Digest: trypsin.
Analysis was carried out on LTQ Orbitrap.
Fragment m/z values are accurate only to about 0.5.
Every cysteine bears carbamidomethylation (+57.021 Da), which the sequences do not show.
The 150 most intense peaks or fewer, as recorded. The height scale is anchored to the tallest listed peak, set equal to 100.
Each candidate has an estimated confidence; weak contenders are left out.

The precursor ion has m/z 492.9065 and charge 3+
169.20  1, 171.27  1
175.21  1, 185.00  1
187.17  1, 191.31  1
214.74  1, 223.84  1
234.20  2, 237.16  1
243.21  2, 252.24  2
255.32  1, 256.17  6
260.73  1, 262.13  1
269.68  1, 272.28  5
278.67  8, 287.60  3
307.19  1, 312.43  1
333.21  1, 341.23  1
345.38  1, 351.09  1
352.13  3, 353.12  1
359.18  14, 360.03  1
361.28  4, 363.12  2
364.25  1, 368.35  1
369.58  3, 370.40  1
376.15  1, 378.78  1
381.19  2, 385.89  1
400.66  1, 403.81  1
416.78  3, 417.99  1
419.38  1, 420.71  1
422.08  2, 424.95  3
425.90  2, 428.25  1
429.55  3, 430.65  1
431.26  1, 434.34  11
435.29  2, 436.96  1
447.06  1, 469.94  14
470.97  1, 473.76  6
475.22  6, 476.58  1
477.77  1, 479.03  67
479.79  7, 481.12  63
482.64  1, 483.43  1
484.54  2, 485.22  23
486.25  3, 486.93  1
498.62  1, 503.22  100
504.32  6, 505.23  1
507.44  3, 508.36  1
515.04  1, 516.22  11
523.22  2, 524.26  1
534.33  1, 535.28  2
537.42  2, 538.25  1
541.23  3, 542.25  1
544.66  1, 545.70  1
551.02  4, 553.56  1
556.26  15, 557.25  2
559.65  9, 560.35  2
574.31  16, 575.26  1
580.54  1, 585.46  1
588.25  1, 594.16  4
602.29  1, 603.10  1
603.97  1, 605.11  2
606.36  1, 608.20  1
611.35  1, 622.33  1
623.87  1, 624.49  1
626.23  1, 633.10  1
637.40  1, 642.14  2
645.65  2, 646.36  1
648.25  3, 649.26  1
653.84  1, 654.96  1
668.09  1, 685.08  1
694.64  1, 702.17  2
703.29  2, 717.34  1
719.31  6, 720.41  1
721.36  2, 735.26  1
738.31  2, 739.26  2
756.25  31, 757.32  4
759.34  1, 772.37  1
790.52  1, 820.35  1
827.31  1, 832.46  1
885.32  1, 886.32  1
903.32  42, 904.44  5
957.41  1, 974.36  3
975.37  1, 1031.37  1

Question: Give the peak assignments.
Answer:
m/z 272.28: y2 +PR
m/z 359.18: y3 +S
m/z 503.22: y5 +GS
m/z 574.31: y6 +A
m/z 287.60: y6^2
m/z 361.28: y7^2 +F
m/z 256.17: b3 +APS
m/z 541.23: b6 +PST
m/z 642.14: b7 +T
m/z 756.25: b8 +N
m/z 903.32: b9 +F
m/z 974.36: b10 +A
m/z 516.22: b11^2 +G
m/z 559.65: b12^2 +S
m/z 485.22: y5-18
m/z 556.26: y6-18
m/z 479.03: b10-18^2
m/z 360.03: y3 isotope
m/z 504.32: y5 isotope
m/z 542.25: b6 isotope
m/z 557.25: y6-18 isotope
m/z 575.26: y6 isotope
m/z 757.32: b8 isotope
m/z 904.44: b9 isotope
m/z 975.37: b10 isotope

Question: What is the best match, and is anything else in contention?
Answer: APSPSTTNFAGSSPR [almost certain]

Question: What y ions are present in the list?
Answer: y2, y3, y5, y6 and y7.

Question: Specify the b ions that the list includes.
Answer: b3, b6, b7, b8, b9, b10, b11 and b12.

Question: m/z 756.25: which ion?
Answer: The ion at m/z 756.25 is b8, corresponding to the first 8 residues (APSPSTTN), charge 1+.